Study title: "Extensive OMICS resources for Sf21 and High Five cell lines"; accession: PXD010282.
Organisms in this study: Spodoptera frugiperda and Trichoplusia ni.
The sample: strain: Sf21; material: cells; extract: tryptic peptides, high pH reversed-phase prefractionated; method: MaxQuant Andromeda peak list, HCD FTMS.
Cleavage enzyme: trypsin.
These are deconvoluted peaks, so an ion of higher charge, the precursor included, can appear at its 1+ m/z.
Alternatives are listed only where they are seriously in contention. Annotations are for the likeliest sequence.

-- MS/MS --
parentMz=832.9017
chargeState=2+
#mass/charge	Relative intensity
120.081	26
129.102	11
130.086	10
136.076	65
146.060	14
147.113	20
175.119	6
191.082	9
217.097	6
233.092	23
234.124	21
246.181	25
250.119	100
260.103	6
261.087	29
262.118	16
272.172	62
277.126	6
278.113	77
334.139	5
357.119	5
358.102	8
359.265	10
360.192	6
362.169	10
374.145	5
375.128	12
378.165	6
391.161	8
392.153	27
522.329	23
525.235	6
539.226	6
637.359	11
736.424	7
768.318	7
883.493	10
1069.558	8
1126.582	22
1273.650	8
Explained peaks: 147.113 (y1 +K), 246.181 (y2 +V), 359.265 (y3 +I), 522.329 (y4 +Y), 637.359 (y5 +D), 736.424 (y6 +V), 883.493 (y7 +F), 1069.558 (y9 +GE), 1126.582 (y10 +G), 1273.650 (y11 +F), 278.113 (b2 +NY), 392.153 (b3 +N), 539.226 (b4 +F), 129.102 (y1-H2O), 130.086 (y1-NH3), 260.103 (b2-H2O), 261.087 (b2-NH3), 374.145 (b3-H2O), 375.128 (b3-NH3), 250.119 (a2), 234.124 (internal NF-CO), 262.118 (internal NF), 334.139 (internal GEF), 362.169 (internal FVD), 378.165 (internal VDY), 391.161 (internal FGGE), 525.235 (internal FVDY), 120.081 (F immonium), 136.076 (Y immonium)
Best hit: NYNFGGEFVDYIVK (99%)
Mods: none
Monoisotopic mass: 1663.7882 Da
Precursor mass error: +0.4 ppm
Bond coverage: 11 of 13
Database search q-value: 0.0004